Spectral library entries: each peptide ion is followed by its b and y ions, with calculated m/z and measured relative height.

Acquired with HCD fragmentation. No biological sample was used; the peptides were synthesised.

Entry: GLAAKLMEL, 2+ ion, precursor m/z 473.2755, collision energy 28
132.102 999 y1
171.113 719 b2
242.150 359 b3
704.401 193 y6
775.438 443 y7
814.449 235 b8

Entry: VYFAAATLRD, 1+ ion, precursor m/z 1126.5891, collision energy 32
263.139 252 b2
290.146 140 y2
403.230 147 y3
410.207 263 b3
481.245 276 b4
552.282 389 b5
623.319 224 b6
717.389 136 y7
724.366 167 b7
993.552 999 b9

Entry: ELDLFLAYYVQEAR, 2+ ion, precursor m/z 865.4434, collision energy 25
175.119 40 y1
243.134 45 b2
246.156 65 y2
358.161 260 b3
375.199 106 y3
471.245 183 b4
503.257 201 y4
556.790 8 y9^2+
602.326 232 y5
618.313 340 b5
630.325 17 y10^2+
686.867 4 y11^2+
731.397 206 b6
765.389 481 y6
802.435 181 b7
928.452 814 y7
965.498 87 b8
999.489 999 y8
1112.573 700 y9
1128.561 40 b9
1227.630 26 b10
1259.642 390 y10
1355.688 3 b11
1372.726 46 y11
1484.731 3 b12
1487.753 59 y12